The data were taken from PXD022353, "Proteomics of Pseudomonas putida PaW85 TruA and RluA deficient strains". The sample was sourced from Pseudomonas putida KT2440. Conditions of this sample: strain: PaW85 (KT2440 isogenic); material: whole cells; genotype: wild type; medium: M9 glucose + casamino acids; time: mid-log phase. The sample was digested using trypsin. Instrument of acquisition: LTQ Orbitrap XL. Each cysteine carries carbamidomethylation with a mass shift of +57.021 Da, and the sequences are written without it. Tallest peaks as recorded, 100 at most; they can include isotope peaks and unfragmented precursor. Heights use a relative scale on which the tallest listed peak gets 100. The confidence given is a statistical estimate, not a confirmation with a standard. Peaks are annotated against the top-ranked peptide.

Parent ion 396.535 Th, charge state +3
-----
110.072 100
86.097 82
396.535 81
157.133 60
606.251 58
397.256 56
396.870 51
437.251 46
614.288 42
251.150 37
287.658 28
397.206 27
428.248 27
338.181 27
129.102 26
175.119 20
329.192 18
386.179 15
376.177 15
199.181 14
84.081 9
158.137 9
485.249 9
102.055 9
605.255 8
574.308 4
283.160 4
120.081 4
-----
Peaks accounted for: y1 175.119 | y2 338.181 | y3 437.251 | y4 574.308 | y4^2 287.658 | b3 386.179 | b4 485.249 | b5 614.288 | b6^2 376.177 | precursor^3 396.535 | imm(E) 102.055 | imm(H) 110.072 | precursor^3 iso1 396.870 | precursor^3 iso2 397.206
Ranked matches:
1. NRDVEHVYR (confidence 99%)
PTMs: none
Monoisotopic mass: 1186.5843 Da
Share of listed intensity explained: 53%
Bond coverage: 6 of 8
Protein: Xaa-Pro aminopeptidase (pepP, Q88CI1)
Precursor neutral mass: 1186.583 Da